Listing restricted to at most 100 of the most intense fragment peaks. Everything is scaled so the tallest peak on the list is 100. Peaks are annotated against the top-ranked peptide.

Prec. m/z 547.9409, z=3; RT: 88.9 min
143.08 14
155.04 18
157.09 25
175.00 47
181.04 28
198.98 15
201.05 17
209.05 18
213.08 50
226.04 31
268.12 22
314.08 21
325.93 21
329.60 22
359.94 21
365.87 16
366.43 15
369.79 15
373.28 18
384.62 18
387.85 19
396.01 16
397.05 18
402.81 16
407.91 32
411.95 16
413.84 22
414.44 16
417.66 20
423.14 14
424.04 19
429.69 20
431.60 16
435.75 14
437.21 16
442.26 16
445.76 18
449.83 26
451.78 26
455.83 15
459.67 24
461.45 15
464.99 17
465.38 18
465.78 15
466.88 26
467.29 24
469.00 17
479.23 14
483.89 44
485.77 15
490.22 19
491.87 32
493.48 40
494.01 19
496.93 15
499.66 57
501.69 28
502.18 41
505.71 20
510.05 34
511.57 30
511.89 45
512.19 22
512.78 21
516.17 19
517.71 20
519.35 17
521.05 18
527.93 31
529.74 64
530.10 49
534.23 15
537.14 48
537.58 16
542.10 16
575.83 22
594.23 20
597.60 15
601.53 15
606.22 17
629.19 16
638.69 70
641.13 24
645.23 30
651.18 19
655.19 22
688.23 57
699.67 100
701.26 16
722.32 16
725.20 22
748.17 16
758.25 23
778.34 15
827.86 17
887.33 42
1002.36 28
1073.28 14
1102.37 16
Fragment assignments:
m/z 175.00: y1
m/z 516.17: y4
m/z 645.23: y5
m/z 758.25: y6
m/z 887.33: y7
m/z 1002.36: y8
m/z 502.18: y8++
m/z 537.14: y9++
m/z 651.18: y11++
m/z 699.67: y12++
m/z 499.66: b9++
m/z 226.04: b2-H2O
m/z 542.10: p-H2O+++
Peptide candidates:
* ENPDIADEIENKVR [99%]
PTMs: none | Elemental formula: C68H112N20O27 | Theoretical neutral mass: 1640.8006 Da | Precursor mass error: +0.2 ppm | Bonds covered: 9 of 13 | Order not shown by the fragments: E1-N2, D4-I5, N11-V13

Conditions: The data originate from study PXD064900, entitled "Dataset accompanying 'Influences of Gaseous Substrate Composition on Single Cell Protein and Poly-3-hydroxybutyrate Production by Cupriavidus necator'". This sample is of Cupriavidus necator H16 origin. Sample details: strain: H16 (ATCC 17699); material: cell pellet; medium: defined minimal medium DSM 55 modified. Digestion: trypsin. The measurements were made on Orbitrap Fusion Lumos. Fragments were measured at unit resolution, so match them within 0.5 m/z.